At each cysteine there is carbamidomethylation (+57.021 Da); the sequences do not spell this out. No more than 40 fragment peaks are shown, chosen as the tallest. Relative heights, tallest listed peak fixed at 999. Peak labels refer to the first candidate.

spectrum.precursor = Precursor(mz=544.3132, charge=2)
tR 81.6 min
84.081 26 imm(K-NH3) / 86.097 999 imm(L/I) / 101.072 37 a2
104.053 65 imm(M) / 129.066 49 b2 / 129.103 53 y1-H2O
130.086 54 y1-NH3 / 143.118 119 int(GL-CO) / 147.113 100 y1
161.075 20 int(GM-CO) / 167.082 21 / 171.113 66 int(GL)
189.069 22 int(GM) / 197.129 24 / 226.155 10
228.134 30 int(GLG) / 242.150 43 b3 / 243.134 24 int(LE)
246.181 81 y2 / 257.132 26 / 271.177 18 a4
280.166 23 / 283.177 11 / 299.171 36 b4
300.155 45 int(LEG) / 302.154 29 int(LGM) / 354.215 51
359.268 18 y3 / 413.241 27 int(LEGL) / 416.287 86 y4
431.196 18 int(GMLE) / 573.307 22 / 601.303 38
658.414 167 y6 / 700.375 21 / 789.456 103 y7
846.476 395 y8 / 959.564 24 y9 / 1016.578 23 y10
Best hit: AGLGMLEGLVK, probability 99%
Monoisotopic mass: 1086.6107 Da | Mass error: +1.0 ppm | Share of listed intensity explained: 92% | Measured neutral mass: 1086.612 Da | Stretches of unproven order: L6-E7

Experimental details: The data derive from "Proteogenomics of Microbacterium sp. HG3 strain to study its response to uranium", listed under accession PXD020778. Taxonomy: Microbacterium sp. Experimental condition: strain: HG3. The peptides result from digestion with trypsin. The peptides were measured on Q Exactive HF.